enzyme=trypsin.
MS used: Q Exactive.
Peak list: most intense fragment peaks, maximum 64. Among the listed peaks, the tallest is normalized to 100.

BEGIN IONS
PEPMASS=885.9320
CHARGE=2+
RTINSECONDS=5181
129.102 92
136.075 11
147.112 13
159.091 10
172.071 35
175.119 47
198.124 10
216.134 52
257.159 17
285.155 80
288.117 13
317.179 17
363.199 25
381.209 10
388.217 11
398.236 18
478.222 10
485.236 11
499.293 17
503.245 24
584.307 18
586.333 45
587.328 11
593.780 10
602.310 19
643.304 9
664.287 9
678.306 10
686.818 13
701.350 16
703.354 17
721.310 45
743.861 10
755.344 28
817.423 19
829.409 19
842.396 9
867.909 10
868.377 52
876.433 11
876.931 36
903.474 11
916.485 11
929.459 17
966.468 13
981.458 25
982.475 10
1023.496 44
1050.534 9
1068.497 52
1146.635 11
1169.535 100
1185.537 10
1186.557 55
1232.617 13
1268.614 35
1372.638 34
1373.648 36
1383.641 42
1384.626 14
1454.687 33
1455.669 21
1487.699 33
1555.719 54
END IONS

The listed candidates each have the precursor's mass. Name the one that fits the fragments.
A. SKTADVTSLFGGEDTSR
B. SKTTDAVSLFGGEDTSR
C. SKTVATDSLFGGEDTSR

A; SKTADVTSLFGGEDTSR. b and y ion matches: 22 for A, 16 for B and 17 for C.

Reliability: 99%
Assigned peaks: y11 at 1169.535; y15 at 1555.719; b2 at 216.134; y8 at 868.377; y10 at 1068.497; y1 at 175.119; y7 at 721.310; y13 at 1383.641; prec-H2O^2+ at 876.931; y12 at 1268.614; y14 at 1454.687; b15^2+ at 755.344; y9 at 981.458; y3 at 363.199; b5 at 503.245; b6 at 602.310; b6-H2O at 584.307; b7 at 703.354; b3 at 317.179; internal-TAD at 288.117; b5-H2O at 485.236; b4 at 388.217; b9 at 903.474; y4 at 478.222; b2-H2O at 198.124; b10 at 1050.534; y6 at 664.287